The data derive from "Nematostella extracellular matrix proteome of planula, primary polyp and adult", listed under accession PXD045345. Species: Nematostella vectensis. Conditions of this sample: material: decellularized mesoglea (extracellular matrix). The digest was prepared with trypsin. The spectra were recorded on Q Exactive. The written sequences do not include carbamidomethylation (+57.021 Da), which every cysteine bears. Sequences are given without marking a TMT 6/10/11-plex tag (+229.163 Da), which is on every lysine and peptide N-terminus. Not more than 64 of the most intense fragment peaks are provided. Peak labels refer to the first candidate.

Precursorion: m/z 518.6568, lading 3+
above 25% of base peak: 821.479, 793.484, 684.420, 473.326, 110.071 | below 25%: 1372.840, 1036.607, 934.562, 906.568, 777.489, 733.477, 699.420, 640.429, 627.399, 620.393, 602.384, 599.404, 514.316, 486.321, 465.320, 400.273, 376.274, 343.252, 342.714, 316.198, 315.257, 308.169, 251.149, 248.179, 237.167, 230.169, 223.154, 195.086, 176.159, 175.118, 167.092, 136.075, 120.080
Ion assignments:
y1: 376.274
y2: 473.326
y2^2: 237.167
y3: 620.393
y4: 733.477
b1: 343.252
b2: 400.273
b3: 514.316
b4: 627.399
b5: 684.420
b6: 821.479
b7: 934.562
y3-18: 602.384
a1: 315.257
a3: 486.321
a4: 599.404
a6: 793.484
a7: 906.568
int GH-28: 167.092
int GH: 195.086
int HL-28: 223.154
int HL: 251.149
int IGH: 308.169
immonium H: 110.071
immonium F: 120.080
cleaved tag: 230.169
Best candidate: IGNIGHLFPK
Match probability: 0.99
Modified residues: only the fixed ones | Calculated monoisotopic mass: 1552.9495 Da | Intensity explained: 93% | Bond coverage: 9 of 9 | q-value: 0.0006 | Protein: Alanine--glyoxylate aminotransferase (NEMVEDRAFT_v1g170730, A7SHM7) | Residues: 389-398 | Observed mass: 1552.949 Da